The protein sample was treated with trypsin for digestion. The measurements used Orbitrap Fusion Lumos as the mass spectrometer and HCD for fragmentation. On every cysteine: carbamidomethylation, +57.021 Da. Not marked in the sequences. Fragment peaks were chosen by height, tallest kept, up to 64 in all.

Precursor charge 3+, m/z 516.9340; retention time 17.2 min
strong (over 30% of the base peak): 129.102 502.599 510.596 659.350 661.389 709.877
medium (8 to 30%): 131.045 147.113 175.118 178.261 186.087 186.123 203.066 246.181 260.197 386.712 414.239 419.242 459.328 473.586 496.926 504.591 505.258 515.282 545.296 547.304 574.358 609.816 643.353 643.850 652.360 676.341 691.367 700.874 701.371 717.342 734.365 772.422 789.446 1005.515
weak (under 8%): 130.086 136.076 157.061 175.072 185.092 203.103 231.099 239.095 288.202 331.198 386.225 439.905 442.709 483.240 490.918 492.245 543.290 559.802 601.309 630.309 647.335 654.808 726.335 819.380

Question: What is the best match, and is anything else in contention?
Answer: {"(+43.01)-SDGKISEQSDAKLK": 0.85}

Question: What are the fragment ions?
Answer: 129.102 (y1-H2O), 130.086 (y1-NH3), 131.045 (b1), 147.113 (y1), 260.197 (y2), 331.198 (y6++), 386.225 (y7-H2O++), 386.712 (y7-NH3++), 459.328 (y4), 473.586 (y13+++), 559.802 (y10++), 574.358 (y5), 643.353 (y12-H2O++), 643.850 (y12-NH3++), 652.360 (y12++), 661.389 (y6), 700.874 (y13-H2O++), 701.371 (y13-NH3++), 709.877 (y13++), 772.422 (y7-NH3), 789.446 (y7), 1005.515 (y9)